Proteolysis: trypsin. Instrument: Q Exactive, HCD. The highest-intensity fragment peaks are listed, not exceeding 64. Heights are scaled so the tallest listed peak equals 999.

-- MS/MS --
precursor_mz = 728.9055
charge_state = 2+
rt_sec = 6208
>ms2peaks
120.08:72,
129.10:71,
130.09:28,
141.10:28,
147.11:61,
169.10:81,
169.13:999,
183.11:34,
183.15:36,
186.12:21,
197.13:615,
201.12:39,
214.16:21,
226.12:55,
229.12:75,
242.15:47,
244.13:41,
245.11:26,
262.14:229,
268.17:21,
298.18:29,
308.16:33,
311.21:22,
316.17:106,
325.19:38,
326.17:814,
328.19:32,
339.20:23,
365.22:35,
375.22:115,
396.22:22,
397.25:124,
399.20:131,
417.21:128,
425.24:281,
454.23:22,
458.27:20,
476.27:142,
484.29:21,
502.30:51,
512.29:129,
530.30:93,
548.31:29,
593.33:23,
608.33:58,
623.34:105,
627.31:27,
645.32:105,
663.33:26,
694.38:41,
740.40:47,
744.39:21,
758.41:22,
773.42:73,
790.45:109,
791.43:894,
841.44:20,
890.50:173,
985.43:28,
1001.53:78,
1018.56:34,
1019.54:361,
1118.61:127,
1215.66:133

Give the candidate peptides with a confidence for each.
1. AGIPVEVPAFTLN(+0.98)K [confident, 99%]

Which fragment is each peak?
- 791.43: y7
- 326.17: int. PVE
- 1019.54: y9
- 425.24: int. PVEV
- 262.14: y2
- 890.50: y8
- 476.27: y4
- 1215.66: y11
- 417.21: int. PAFT
- 1118.61: y10
- 375.22: y3
- 316.17: int. PAF
- 645.32: int. PAFTLN(+0.98)
- 623.34: y5
- 530.30: int. PAFTL
- 1001.53: y9-H2O
- 773.42: y7-H2O
- 120.08: immonium F
- 129.10: y1-H2O
- 147.11: y1
- 608.33: y11++
- 242.15: b3
- 694.38: y6
- 244.13: y2-H2O
- 308.16: int. PVE-H2O
- 328.19: int. VEV
- 130.09: y1-NH3
- 245.11: y2-NH3
- 339.20: b4
- 593.33: int. PVEVPA
- 396.22: y7++
- 311.21: a4
- 268.17: int. GIP
- 214.16: a3

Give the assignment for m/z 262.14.
m/z 262.14 corresponds to y2, i.e. the last 2 residues (NK), charge 1+.